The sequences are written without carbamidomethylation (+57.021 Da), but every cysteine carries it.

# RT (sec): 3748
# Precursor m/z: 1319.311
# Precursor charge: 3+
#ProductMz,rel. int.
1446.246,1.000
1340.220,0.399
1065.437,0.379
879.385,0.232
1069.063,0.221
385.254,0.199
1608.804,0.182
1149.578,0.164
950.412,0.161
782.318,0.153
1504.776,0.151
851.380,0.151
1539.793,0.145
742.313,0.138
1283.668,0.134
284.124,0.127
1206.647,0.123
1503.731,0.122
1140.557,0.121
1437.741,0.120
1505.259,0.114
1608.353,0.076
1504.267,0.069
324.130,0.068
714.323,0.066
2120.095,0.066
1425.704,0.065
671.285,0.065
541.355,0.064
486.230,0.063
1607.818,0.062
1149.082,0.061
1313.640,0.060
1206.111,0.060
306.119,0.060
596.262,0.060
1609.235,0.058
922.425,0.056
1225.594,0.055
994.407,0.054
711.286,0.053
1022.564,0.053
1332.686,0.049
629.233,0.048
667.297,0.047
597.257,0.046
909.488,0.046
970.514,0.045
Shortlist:
#1 APDAGGCLHADPDLGVLCPTGCQLQEALLQQERPIR	90%
Modified residues: only the fixed ones
Formula: C166H271N51O55S3
Theoretical neutral mass: 3954.9139 Da
Intensity explained: 71%
Backbone bonds with an ion: 12 of 35
Measured neutral mass: 3954.911 Da
Order not fixed by the main ion series: A1-D3, A4-C7, P12-D13, G15-L17, P19-E32, P34-R36
Assignments: 385.254 y3, 541.355 y4, 1069.063 y18++, 1149.082 y19++, 1283.668 y22++, 1340.220 y23++, 1446.246 y25++, 1503.731 y26++, 1607.818 y28++, 284.124 b3, 629.233 b7, 742.313 b8, 879.385 b9, 950.412 b10, 1065.437 b11, 909.488 y7-NH3, 1022.564 y8-NH3, 2120.095 y18-NH3, 1140.557 y19-NH3++, 1437.741 y25-NH3++, 714.323 a8, 851.380 a9, 922.425 a10, 1313.640 parent-NH3+++, 324.130 HAD internal, 1149.578 y19++ isotope

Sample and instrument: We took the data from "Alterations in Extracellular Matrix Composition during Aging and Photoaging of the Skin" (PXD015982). The material is from Homo sapiens. The sample: material: skin, forearm (sun-exposed). The peptides result from digestion with trypsin. Mass spectrometer: LTQ Orbitrap Velos.